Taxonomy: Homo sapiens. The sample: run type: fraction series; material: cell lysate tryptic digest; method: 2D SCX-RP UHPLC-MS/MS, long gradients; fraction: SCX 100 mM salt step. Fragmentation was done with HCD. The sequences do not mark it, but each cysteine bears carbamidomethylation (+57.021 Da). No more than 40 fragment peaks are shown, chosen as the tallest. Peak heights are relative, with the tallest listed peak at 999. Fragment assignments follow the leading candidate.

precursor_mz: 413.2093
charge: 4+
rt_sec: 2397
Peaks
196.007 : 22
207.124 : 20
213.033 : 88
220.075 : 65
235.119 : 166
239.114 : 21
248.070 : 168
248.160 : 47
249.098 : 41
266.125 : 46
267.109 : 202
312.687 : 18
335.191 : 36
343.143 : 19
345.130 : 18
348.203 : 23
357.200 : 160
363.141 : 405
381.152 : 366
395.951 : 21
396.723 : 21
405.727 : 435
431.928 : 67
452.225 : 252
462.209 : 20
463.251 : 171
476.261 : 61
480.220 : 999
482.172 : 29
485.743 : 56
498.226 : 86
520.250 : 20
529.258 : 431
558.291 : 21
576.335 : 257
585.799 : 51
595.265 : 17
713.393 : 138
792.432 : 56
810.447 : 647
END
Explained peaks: 248.160 = y2, 335.191 = y3, 463.251 = y5, 576.335 = y6, 713.393 = y7, 357.200 = y7++, 810.447 = y8, 405.727 = y8++, 485.743 = y9++, 529.258 = y10++, 585.799 = y11++, 267.109 = b2, 381.152 = b3, 480.220 = b4, 792.432 = y8-H2O, 396.723 = y8-H2O++, 520.250 = y10-H2O++, 249.098 = b2-H2O, 363.141 = b3-H2O, 462.209 = b4-H2O, 239.114 = a2, 452.225 = a4, 207.124 = int. PH-CO, 220.075 = int. SC-CO, 235.119 = int. PH, 248.070 = int. SC, 348.203 = int. PHL, 476.261 = int. PHLGA
Candidate: HENVISCPHLGASTK, probability 99%
Modified residues: only the fixed ones
Molecular formula: C69H112N22O23S
Bond coverage: 11 of 14
Protein match: D-3-phosphoglycerate dehydrogenase (PHGDH, O43175)
Location: 275-289
Protein's organism: Homo sapiens
Observed mass: 1648.808 Da